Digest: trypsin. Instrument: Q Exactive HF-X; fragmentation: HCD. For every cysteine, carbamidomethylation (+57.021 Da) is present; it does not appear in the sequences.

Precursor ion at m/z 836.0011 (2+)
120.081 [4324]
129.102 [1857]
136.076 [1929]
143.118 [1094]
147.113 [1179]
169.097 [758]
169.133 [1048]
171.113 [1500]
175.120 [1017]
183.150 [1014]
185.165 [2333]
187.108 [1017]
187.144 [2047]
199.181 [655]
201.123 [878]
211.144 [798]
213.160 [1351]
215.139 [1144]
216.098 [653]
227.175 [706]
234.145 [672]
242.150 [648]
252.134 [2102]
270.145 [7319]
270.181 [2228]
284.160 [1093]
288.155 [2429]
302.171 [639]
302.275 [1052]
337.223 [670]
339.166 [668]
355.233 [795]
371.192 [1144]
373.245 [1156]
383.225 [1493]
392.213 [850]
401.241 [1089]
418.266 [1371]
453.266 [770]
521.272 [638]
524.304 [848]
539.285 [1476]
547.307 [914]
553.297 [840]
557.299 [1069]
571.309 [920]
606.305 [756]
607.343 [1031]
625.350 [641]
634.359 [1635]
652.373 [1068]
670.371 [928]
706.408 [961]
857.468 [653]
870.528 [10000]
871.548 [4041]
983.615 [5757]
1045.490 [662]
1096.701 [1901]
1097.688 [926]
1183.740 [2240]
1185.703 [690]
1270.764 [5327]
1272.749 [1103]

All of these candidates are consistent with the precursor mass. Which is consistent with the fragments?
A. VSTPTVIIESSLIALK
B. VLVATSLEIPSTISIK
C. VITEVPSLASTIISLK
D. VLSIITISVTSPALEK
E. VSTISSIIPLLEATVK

(E)

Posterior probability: 0.99
Ion assignments: {"147.113": "y1", "418.266": "y4", "547.307": "y5", "870.528": "y8", "983.615": "y9", "1096.701": "y10", "1183.740": "y11", "1270.764": "y12", "187.108": "b2", "288.155": "b3", "401.241": "b4", "129.102": "y1-H2O", "169.097": "b2-H2O", "270.145": "b3-H2O", "383.225": "b4-H2O", "557.299": "b6-H2O", "670.371": "b7-H2O", "373.245": "a4", "183.150": "IP-CO internal", "187.144": "TI-CO internal", "199.181": "II-CO internal", "201.123": "IS internal", "211.144": "IP internal", "215.139": "TI internal", "227.175": "II internal", "284.160": "STI-H2O internal", "302.171": "STI internal", "524.304": "PLLEA internal"}